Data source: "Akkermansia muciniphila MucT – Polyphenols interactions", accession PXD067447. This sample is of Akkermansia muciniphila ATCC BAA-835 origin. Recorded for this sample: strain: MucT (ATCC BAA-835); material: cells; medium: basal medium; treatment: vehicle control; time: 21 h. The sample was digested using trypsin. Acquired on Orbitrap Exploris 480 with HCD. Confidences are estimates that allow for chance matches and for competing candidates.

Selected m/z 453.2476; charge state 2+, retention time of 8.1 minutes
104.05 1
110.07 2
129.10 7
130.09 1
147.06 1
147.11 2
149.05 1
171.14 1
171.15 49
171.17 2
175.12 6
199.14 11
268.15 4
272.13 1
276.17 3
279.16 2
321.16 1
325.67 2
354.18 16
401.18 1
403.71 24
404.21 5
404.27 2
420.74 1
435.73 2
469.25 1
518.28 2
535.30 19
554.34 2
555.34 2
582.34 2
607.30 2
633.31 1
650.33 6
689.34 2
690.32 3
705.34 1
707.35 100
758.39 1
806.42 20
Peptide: VVGDMKTR
Match confidence: very strong
Mods: none | Calculated monoisotopic mass: 904.4800 Da | Error: +0.7 ppm | Explained intensity: 87% | Bond coverage: 7 of 7 | Source protein: Polymer-forming cytoskeletal protein (Amuc_1317, B2URQ6) | Protein's organism: Akkermansia muciniphila | Precursor neutral mass: 904.481 Da
Annotated peaks: M immonium (104.05), a2 (171.15), y1 (175.12), b2 (199.14), y4^2 (268.15), internal VGD (272.13), y2 (276.17), y5^2 (325.67), y6^2 (354.18), y7^2 (403.71), y3 (404.27), y4-NH3 (518.28), y4 (535.30), y5-NH3 (633.31), y5 (650.33), y6-H2O (689.34), y6-NH3 (690.32), y6 (707.35), y7 (806.42)